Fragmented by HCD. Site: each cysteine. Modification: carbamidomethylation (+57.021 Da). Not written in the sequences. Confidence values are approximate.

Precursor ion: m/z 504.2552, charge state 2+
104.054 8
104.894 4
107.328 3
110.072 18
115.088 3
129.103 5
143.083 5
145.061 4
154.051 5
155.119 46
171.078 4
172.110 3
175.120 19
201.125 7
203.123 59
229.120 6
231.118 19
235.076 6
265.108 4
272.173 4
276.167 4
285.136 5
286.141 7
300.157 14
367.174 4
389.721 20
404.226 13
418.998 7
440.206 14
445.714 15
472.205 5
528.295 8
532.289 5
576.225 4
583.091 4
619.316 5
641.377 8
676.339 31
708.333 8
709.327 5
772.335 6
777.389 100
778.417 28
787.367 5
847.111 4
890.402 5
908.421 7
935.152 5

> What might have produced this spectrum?
VMTGSQGATR
Confidence in the match: 0.99

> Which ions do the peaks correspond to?
777.389 = y8, 203.123 = a2, 676.339 = y7, 231.118 = b2, 175.120 = y1, 445.714 = y9-H2O^2, 404.226 = y4, 104.054 = imm(M), 908.421 = y9, 532.289 = y5, 619.316 = y6, 890.402 = y9-H2O, 145.061 = GS internal, 276.167 = y2

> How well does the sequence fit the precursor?
Against the calculated m/z of 504.2506, the error is +9.2 ppm.

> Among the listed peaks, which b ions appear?
b2.